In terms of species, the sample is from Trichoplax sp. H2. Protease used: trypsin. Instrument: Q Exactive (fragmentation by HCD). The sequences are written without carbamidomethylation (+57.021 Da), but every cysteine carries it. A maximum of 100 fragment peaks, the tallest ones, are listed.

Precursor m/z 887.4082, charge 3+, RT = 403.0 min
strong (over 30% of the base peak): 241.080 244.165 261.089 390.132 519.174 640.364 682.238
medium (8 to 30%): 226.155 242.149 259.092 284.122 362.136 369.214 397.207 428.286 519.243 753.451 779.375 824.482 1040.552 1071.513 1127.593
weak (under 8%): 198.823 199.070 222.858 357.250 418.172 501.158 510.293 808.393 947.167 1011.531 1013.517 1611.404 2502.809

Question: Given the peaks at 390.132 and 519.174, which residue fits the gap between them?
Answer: Here the gap is 129.042, a match for glutamate (E) with its residue mass of 129.043.

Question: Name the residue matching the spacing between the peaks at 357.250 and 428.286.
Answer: Gap: 71.036 | Match: alanine (A) | Residue mass: 71.037

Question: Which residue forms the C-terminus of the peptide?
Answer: It is lysine (K).

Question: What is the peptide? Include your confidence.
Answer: [Acetyl]-SEMEYLSGFGNEFSSEALPDALPK (prob. 99%)

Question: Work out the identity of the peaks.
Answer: 226.155 [y2-H2O]; 241.080 [b2-H2O]; 244.165 [y2]; 259.092 [b2]; 261.089 [int(EM)]; 284.122 [int(PDA)]; 357.250 [y3]; 362.136 [a3]; 390.132 [b3]; 397.207 [int(ALPD)]; 428.286 [y4]; 501.158 [b4-H2O]; 519.174 [b4]; 640.364 [y6]; 682.238 [b5]; 753.451 [y7]; 779.375 [y15-NH3++]; 824.482 [y8]; 1040.552 [y10]; 1071.513 [y20++]; 1127.593 [y11]